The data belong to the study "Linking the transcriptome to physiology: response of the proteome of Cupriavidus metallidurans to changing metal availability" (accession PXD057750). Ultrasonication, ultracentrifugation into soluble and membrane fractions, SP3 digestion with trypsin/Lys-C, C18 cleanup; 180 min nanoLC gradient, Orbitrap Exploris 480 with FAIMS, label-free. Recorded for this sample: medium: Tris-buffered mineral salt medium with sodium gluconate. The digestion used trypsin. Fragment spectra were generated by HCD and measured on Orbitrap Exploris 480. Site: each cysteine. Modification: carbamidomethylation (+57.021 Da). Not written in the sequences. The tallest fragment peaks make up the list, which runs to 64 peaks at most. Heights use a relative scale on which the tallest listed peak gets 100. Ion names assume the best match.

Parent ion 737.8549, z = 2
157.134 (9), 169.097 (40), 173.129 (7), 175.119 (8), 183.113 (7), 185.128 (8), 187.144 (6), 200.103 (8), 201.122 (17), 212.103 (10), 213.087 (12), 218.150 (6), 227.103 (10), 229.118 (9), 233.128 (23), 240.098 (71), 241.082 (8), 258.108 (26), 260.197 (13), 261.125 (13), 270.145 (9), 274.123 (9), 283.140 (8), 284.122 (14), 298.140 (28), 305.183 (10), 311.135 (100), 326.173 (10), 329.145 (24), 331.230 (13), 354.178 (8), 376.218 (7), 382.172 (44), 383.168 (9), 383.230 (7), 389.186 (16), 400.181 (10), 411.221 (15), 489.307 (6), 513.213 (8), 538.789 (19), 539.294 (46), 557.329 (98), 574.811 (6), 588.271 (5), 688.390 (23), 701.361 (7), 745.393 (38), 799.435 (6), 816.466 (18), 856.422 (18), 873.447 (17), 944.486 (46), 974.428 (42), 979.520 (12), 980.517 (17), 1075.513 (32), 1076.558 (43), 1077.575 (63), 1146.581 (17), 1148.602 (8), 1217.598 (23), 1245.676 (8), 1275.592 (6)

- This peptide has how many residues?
  14 residues.

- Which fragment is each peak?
  157.13 internal AL-CO; 185.13 internal AL; 200.10 internal QA; 227.10 internal PE; 240.10 b2-H2O; 241.08 b2-NH3; 258.11 b2; 260.20 y2; 274.12 internal AAM; 298.14 internal PEA; 311.14 b3-H2O; 329.15 b3; 331.23 y3; 382.17 b4-H2O; 400.18 b4; 411.22 internal PEAL; 513.21 b5-H2O; 557.33 y5; 745.39 y7; 856.42 y8-NH3; 873.45 y8; 944.49 y9; 1217.60 y12

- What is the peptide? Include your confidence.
  EQAAMAQGMPEALK (very strong)

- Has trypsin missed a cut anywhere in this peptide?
  No site was missed.

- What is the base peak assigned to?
  At m/z 311.135 the ion is b3-H2O, which denotes the first 3 residues (EQA), charge 1+ after loss of water.